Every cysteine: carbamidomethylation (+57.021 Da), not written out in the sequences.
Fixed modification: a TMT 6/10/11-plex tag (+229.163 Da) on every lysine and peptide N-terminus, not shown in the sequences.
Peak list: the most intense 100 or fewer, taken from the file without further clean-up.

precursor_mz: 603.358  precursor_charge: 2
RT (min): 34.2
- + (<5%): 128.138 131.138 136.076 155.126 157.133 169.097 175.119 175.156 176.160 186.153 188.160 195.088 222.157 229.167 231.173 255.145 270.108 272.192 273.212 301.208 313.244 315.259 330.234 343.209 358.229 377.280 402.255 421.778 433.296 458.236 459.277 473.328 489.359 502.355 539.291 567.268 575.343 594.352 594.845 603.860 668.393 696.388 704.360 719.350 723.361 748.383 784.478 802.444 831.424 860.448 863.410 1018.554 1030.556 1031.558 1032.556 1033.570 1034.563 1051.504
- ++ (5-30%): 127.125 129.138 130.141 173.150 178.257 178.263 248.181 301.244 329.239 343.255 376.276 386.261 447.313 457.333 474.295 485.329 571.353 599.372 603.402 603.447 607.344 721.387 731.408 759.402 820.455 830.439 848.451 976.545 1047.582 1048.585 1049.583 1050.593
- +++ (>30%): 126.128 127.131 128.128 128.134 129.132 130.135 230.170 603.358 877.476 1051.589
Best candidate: VGVNCAK
Probability: 99%
Mods: only the fixed ones
Theoretical neutral mass: 1204.7004 Da
Intensity explained: 72%
Bond coverage: 6 of 6
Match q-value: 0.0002
Neutral mass: 1204.701 Da
Stretches of unproven order: none
Fragment matches: 126.128: reporter; 127.125: reporter; 127.131: reporter; 128.128: reporter; 128.134: reporter; 128.138: reporter; 129.132: reporter; 129.138: reporter; 130.135: reporter; 130.141: reporter; 131.138: reporter; 230.170: tag ion; 231.173: tag ion iso1; 301.244: a1; 329.239: b1; 376.276: y1; 377.280: y1 iso1; 386.261: b2; 447.313: y2; 457.333: a3; 485.329: b3; 594.352: prec-18^2; 594.845: prec-17^2; 599.372: b4; 603.358: prec^2; 603.860: prec^2 iso1; 607.344: y3; 704.360: y4-17; 721.387: y4; 731.408: a5; 759.402: b5; 802.444: a6; 820.455: y5; 830.439: b6; 860.448: y6-17; 877.476: y6

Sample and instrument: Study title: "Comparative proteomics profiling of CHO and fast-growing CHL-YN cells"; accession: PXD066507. The sample was obtained from Cricetulus griseus. Experimental condition: tmt channels: CHO-K1-IgG cells, CHL-YN-IgG cells, lung tissue (triplicates); fraction: 12. Protein digestion was performed with trypsin. MS2 spectra: HCD, acquired on Orbitrap Fusion Lumos.